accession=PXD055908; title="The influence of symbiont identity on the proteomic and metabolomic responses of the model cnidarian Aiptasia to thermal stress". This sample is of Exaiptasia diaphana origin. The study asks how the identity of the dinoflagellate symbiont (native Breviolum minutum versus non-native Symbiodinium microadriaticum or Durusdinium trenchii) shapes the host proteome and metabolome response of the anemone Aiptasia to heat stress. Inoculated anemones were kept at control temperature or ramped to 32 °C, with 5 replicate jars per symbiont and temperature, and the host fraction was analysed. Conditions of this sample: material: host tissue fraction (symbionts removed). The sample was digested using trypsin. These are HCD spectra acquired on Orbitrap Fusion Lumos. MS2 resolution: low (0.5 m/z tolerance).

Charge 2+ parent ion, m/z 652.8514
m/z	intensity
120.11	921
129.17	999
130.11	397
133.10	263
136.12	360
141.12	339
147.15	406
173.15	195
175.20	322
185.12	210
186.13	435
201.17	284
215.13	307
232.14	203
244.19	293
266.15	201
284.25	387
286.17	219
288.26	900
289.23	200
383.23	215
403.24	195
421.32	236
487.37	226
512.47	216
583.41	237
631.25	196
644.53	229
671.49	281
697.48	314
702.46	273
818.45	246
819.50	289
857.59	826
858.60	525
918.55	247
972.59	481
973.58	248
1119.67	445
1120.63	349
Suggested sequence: (+57.02)-KFGNVAVEDIR
Estimated probability: 0.65
Alternatives: K(+57.02)FGNVAVEDIR - 0.20
The site of the modification is ambiguous.
Taxon: Exaiptasia diaphana
Ion assignments, taking the likeliest candidate: {"120.11": "imm(F)", "175.20": "y1", "186.13": "b1", "288.26": "y2", "403.24": "y3", "702.46": "y6", "972.59": "y9", "973.58": "y9 M+1", "1119.67": "y10", "1120.63": "y10 M+1"}